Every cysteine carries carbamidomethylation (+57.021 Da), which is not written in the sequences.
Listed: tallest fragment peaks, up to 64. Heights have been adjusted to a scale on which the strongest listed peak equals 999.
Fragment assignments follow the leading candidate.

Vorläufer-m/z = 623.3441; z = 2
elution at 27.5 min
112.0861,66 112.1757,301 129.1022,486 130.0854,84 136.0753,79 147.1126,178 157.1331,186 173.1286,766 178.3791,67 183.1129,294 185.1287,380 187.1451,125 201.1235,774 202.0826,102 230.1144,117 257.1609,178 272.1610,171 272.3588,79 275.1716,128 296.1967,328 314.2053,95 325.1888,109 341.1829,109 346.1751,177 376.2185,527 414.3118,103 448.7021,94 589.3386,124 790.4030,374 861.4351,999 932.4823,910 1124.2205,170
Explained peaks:
m/z 861.4351: y8
m/z 932.4823: y9
m/z 201.1235: b2
m/z 173.1286: a2
m/z 376.2185: y3
m/z 129.1022: y1-H2O
m/z 185.1287: int IA
m/z 790.4030: y7
m/z 296.1967: b3-H2O
m/z 183.1129: b2-H2O
m/z 157.1331: int IA-CO
m/z 257.1609: y2-H2O
m/z 147.1126: y1
m/z 272.1610: int SIA
m/z 275.1716: y2
m/z 589.3386: y5
m/z 230.1144: int TQ
m/z 202.0826: int SN
m/z 314.2053: b3
m/z 130.0854: y1-NH3
Shortlist:
#1 ISIAASNNVTQK (prob. 99%)
Modified residues: none | Elemental formula: C52H92N16O19 | Monoisotopic mass: 1244.6725 Da | Error: +0.9 ppm | Matched intensity: 83% | Bond coverage: 8 of 11 | Protein: Methyl-accepting chemotaxis protein (TPE_1408, S5ZZV9) | Order not shown by the fragments: I1-S2, S6-N7, N8-V9

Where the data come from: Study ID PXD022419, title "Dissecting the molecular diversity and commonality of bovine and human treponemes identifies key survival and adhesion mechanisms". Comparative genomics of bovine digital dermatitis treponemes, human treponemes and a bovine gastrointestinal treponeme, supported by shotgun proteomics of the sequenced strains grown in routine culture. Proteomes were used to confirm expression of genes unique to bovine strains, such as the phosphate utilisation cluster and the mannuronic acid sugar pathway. Peptides were produced with trypsin as the protease. Which instrument? Q Exactive.